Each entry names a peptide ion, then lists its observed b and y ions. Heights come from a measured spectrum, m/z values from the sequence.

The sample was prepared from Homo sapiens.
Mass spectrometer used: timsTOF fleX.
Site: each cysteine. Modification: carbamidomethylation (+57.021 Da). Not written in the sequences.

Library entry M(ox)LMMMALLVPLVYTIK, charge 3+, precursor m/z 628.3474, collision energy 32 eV
736.460 147 y_6+
833.513 676 y_7+
838.369 147 b_7+
932.582 176 y_8+
951.453 999 b_8+
1045.666 676 y_9+

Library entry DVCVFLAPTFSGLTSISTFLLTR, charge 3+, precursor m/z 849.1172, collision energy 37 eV
621.270 409 b_5+
805.391 337 b_7+
822.454 963 y_15++
837.483 144 y_7+
870.980 626 y_16++
906.499 770 y_17++
950.567 313 y_8+
963.041 999 y_18++
1036.575 662 y_19++
1037.599 710 y_9+
1086.109 939 y_20++
1138.647 445 y_10+

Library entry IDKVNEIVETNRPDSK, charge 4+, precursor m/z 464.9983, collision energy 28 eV
644.331 406 y_11++
701.352 999 y_12++
716.369 624 y_6+
812.420 406 b_14++
817.416 312 y_7+
946.459 765 y_8+
1045.527 812 y_9+
1141.610 156 b_10+

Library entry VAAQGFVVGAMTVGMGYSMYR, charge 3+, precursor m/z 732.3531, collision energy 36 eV
811.380 749 y_15++
829.457 227 b_9+
900.494 636 b_10+
907.380 318 y_7+
964.402 841 y_8+
1031.534 227 b_11+
1063.470 999 y_9+

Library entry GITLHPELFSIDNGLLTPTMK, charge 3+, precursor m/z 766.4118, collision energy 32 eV
747.883 403 b_14++
804.425 211 b_15++
839.940 502 y_15++
860.491 149 y_8+
860.967 329 b_16++
861.483 254 b_8+
888.466 515 y_16++
911.491 385 b_17++
956.995 341 y_17++
974.534 484 y_9+
1008.551 447 b_9+
1010.541 155 b_19++
1064.061 465 y_19++
1089.561 999 y_10+
1095.583 155 b_10+